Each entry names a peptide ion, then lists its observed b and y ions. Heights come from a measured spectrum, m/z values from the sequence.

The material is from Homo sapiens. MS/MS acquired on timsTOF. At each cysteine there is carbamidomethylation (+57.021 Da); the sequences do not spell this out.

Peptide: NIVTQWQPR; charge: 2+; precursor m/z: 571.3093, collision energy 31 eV
• 228.134;473 "b2"
• 272.172;403 "y2"
• 327.203;530 "b3"
• 400.230;448 "y3"
• 428.250;452 "b4"
• 556.309;288 "b5"
• 586.310;345 "y4"
• 714.368;460 "y5"
• 815.416;999 "y6"
• 870.447;123 "b7"
• 914.484;867 "y7"

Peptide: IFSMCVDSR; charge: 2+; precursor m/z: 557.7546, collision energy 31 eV
• 261.160;308 "b2"
• 262.151;350 "y2"
• 348.192;235 "b3"
• 377.178;344 "y3"
• 476.246;119 "y4"
• 636.277;803 "y5"
• 767.317;443 "y6"
• 854.349;999 "y7"
• 1001.418;575 "y8"

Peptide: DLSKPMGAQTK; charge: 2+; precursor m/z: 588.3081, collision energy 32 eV
• 229.118;999 "b2"
• 316.150;807 "b3"
• 376.219;858 "y3"
• 444.245;608 "b4"
• 504.278;441 "y5"
• 635.318;325 "y6"
• 732.371;524 "y7"
• 800.397;541 "b8"
• 860.466;291 "y8"
• 928.456;591 "b9"
• 947.498;366 "y9"
• 1029.503;491 "b10"

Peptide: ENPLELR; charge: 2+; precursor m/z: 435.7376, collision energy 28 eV
• 244.093;315 "b2"
• 288.203;465 "y2"
• 417.246;602 "y3"
• 530.330;630 "y4"
• 627.382;999 "y5"
• 741.425;380 "y6"

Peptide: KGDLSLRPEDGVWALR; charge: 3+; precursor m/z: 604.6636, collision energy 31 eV
• 414.235;744 "b4"
• 501.267;342 "b5"
• 521.769;838 "y9++"
• 545.319;463 "y4"
• 556.291;999 "b10++"
• 584.801;523 "b11++"
• 634.336;899 "b12++"
• 699.878;496 "y12++"
• 701.409;449 "y6"
• 756.420;436 "y13++"
• 762.894;610 "b14++"
• 813.934;503 "y14++"
• 816.436;416 "y7"
• 842.444;637 "y15++"
• 1042.532;194 "y9"

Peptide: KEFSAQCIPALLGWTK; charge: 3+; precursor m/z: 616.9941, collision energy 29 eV
• 434.240;704 "y3"
• 691.341;999 "b6"
• 851.372;602 "b7"
• 885.519;692 "y8"
• 964.456;640 "b8"
• 1132.546;999 "b10"
• 1245.630;589 "b11"

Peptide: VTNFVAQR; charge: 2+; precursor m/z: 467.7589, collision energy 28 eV
• 303.178;262 "y2"
• 315.166;287 "b3"
• 374.215;401 "y3"
• 462.235;100 "b4"
• 473.283;919 "y4"
• 561.303;97 "b5"
• 620.352;511 "y5"
• 632.340;204 "b6"
• 734.394;999 "y6"
• 760.399;192 "b7"
• 835.442;536 "y7"

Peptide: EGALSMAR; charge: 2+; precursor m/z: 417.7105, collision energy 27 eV
• 258.108;219 "b3"
• 377.197;315 "y3"
• 458.225;256 "b5"
• 464.229;999 "y4"
• 577.313;327 "y5"
• 589.265;103 "b6"
• 648.350;197 "y6"
• 705.371;233 "y7"

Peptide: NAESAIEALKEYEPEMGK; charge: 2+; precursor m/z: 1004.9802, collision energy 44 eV
• 335.175;333 "y3"
• 561.270;999 "y5"
• 586.283;238 "b6"
• 982.419;185 "y8"
• 1156.584;180 "b11"
• 1448.690;185 "b13"

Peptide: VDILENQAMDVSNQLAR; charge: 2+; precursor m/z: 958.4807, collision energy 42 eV
• 215.103;274 "b2"
• 246.156;701 "y2"
• 328.187;934 "b3"
• 359.240;446 "y3"
• 441.271;434 "b4"
• 487.299;958 "y4"
• 570.313;285 "b5"
• 601.342;613 "y5"
• 684.356;505 "b6"
• 688.374;660 "y6"
• 787.442;999 "y7"
• 812.415;606 "b7"
• 883.452;678 "b8"
• 902.469;446 "y8"
• 1014.492;161 "b9"
• 1033.510;482 "y9"
• 1104.547;172 "y10"
• 1129.519;208 "b10"
• 1228.588;244 "b11"
• 1232.605;202 "y11"
• 1346.648;280 "y12"
• 1429.663;648 "b13"
• 1475.691;190 "y13"
• 1557.721;208 "b14"